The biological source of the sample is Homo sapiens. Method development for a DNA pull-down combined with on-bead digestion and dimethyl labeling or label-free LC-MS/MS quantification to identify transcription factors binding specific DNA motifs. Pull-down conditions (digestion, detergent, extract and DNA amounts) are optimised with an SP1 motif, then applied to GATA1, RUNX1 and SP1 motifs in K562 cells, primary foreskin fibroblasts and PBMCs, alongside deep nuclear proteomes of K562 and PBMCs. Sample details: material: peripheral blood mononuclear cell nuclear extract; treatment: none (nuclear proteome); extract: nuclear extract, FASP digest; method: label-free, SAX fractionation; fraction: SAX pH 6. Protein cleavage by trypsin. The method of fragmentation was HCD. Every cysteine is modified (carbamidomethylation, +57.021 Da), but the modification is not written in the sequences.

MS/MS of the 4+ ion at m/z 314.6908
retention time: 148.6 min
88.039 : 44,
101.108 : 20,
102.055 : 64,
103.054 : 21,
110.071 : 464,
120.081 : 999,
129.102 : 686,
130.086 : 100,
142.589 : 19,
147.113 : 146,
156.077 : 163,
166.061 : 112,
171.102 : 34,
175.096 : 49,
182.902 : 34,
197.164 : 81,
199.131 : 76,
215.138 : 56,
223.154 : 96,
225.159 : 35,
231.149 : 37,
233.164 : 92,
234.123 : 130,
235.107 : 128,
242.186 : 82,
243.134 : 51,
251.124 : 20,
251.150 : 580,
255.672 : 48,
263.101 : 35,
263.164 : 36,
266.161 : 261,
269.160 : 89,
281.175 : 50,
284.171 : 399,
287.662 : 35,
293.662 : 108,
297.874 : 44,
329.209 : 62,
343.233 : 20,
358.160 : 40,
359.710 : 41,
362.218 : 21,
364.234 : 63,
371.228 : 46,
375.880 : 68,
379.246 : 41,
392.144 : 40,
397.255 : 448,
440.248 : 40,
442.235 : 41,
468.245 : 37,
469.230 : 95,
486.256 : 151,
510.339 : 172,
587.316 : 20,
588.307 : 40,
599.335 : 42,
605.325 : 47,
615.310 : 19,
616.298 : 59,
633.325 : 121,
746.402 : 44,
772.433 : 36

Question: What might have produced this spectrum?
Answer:
1. LKIEDFILHK (prob. 0.99)

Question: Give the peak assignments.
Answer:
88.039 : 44 [imm. D],
101.108 : 20 [imm. K],
102.055 : 64 [imm. E],
103.054 : 21 [?],
110.071 : 464 [imm. H],
120.081 : 999 [imm. F],
129.102 : 686 [y1-18],
130.086 : 100 [y1-17],
142.589 : 19 [y2^2],
147.113 : 146 [y1],
156.077 : 163 [?],
166.061 : 112 [?],
171.102 : 34 [?],
175.096 : 49 [?],
182.902 : 34 [?],
197.164 : 81 [?],
199.131 : 76 [y3^2],
215.138 : 56 [int. IE-28],
223.154 : 96 [int. LH-28],
225.159 : 35 [b2-17],
231.149 : 37 [?],
233.164 : 92 [?],
234.123 : 130 [?],
235.107 : 128 [int. DF-28],
242.186 : 82 [b2],
243.134 : 51 [int. IE],
251.124 : 20 [?],
251.150 : 580 [int. LH],
255.672 : 48 [y4^2],
263.101 : 35 [int. DF],
263.164 : 36 [?],
266.161 : 261 [y2-18],
269.160 : 89 [?],
281.175 : 50 [?],
284.171 : 399 [y2],
287.662 : 35 [?],
293.662 : 108 [?],
297.874 : 44 [?],
329.209 : 62 [y5^2],
343.233 : 20 [?],
358.160 : 40 [int. IED],
359.710 : 41 [?],
362.218 : 21 [?],
364.234 : 63 [int. ILH],
371.228 : 46 [int. KIE],
375.880 : 68 [?],
379.246 : 41 [y3-18],
392.144 : 40 [int. EDF],
397.255 : 448 [y3],
440.248 : 40 [?],
442.235 : 41 [y7-18^2],
468.245 : 37 [?],
469.230 : 95 [?],
486.256 : 151 [int. KIED],
510.339 : 172 [y4],
587.316 : 20 [?],
588.307 : 40 [?],
599.335 : 42 [b5],
605.325 : 47 [?],
615.310 : 19 [?],
616.298 : 59 [?],
633.325 : 121 [?],
746.402 : 44 [b6],
772.433 : 36 [y6]

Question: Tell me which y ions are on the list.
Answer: y1, y2, y3, y4, y5 and y6.

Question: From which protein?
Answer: Protein kinase C theta type (PRKCQ, Q04759), residues 375 to 384.

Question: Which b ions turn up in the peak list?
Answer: b2, b5 and b6.